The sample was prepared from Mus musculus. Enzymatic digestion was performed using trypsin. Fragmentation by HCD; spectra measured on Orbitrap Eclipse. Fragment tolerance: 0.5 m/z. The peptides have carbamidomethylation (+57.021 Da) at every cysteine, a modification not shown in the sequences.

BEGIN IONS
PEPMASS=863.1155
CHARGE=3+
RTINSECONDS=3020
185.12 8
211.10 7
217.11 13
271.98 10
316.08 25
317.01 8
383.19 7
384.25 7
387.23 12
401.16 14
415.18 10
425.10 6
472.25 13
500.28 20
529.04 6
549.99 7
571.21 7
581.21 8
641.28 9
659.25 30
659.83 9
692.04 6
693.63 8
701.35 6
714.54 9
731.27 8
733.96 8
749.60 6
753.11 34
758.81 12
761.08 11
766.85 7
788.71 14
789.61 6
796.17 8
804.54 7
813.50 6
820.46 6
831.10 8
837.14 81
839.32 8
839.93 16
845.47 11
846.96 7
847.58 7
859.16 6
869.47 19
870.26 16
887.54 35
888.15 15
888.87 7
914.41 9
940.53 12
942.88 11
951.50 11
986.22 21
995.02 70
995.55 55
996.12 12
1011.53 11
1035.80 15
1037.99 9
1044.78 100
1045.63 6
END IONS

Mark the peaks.
185.12 b2; 383.19 b4-H2O; 401.16 b4; 472.25 a5; 500.28 b5; 641.28 y6-H2O; 659.25 y6; 753.11 y15 2+; 788.71 y16 2+ or b16 2+; 837.14 y17 2+; 869.47 y8; 887.54 y18 2+; 940.53 y9; 951.50 y19 2+; 995.02 y20 2+; 1011.53 y10; 1044.78 y21 2+

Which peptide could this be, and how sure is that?
AISEVVSQTPAPSTHAAAPLPGTEQK
Match confidence: 99%

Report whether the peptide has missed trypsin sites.
There are none.